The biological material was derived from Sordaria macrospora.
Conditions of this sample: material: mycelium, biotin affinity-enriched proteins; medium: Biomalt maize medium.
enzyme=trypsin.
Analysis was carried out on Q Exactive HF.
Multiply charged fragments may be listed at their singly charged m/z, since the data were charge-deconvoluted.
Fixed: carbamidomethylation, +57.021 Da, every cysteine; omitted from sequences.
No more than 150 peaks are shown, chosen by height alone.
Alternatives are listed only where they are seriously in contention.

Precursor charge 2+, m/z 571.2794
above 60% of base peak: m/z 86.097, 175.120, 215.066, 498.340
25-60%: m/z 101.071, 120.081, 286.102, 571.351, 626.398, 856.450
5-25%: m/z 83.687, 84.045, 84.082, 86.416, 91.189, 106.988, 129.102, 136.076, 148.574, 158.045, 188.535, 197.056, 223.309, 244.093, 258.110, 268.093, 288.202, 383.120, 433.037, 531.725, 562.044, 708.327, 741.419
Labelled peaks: y1 +R (175.120), y2 +L (288.202), y4 +PI (498.340), y5 +Q (626.398), y6 +D (741.419), y7 +D (856.450), b1 +[Formyl]-E (158.045), b2 +G (215.066), b3 +A (286.102), b2-18 (197.056), b3-18 (268.093), b4-18 (383.120), a3 (258.110), internal-DQ (244.093), E-18 immonium (84.045), L/I immonium (86.097), Q immonium (101.071)
Leading candidate: [Formyl]-EGADDQPILR (85%)
Elemental formula: C47H76N14O19
Error: +2.7 ppm
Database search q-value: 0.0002
Protein match: Cyanovirin-N domain-containing protein (SMACR_00708, A0A8S8ZT63)
Position in protein: 70-79